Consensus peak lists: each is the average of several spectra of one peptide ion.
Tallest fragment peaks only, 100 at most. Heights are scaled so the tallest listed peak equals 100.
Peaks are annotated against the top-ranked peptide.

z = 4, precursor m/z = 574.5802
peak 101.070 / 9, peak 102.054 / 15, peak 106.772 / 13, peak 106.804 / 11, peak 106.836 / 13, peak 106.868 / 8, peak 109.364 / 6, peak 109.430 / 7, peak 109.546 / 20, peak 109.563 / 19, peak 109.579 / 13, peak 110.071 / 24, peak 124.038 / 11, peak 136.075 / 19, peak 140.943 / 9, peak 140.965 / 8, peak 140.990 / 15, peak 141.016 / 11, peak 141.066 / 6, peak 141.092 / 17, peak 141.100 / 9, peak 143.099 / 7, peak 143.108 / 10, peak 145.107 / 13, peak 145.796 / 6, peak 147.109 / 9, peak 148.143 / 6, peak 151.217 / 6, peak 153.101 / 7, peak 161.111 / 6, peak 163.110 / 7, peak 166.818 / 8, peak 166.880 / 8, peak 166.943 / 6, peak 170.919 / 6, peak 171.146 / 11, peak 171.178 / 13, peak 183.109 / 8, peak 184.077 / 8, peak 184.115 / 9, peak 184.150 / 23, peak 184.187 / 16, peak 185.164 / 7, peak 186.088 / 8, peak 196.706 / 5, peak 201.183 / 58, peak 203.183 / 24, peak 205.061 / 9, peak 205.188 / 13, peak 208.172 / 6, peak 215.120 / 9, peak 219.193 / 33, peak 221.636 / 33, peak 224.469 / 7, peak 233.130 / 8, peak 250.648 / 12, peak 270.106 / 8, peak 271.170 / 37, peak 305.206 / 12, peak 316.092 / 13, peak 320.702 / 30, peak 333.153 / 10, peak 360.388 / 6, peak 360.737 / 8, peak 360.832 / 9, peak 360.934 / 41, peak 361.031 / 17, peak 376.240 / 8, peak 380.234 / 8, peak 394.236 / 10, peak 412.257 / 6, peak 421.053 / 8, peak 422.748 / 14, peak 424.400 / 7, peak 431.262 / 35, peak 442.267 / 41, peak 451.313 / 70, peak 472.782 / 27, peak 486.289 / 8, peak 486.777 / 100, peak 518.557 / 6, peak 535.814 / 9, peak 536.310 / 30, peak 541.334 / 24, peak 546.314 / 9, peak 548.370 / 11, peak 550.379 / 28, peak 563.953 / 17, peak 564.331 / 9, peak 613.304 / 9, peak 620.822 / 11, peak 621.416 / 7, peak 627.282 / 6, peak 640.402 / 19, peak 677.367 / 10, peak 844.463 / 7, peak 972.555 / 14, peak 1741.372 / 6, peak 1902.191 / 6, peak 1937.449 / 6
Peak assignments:
451.313,y1
550.379,y2
442.267,b1
221.636,b1²⁺
541.334,b2
271.170,b2²⁺
640.402,b3
320.702,b3²⁺
394.236,b4²⁺
422.748,b5²⁺
972.555,b6
486.777,b6²⁺
536.310,b7²⁺
677.367,b10-NH3²⁺
333.153,internal FGQ
101.070,Imm-Q
102.054,Imm-E
110.071,Imm-H
305.206,cleaved tag
Sequences that fit:
- [iTRAQ8plex]-HVVFGQVIEGM[Oxidation]EVVK[iTRAQ8plex] | almost certain
Modified residues: an iTRAQ 8-plex tag on the N-terminus, oxidation on M11 and an iTRAQ 8-plex tag on K15; Calculated mass: 2294.2918 Da; Explained intensity: 36%; Cleavages seen: 9 of 14; Protein's organism: Arabidopsis thaliana; Stretches of unproven order: I8-V13

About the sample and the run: The biological material was derived from Arabidopsis thaliana. Fragmentation = HCD.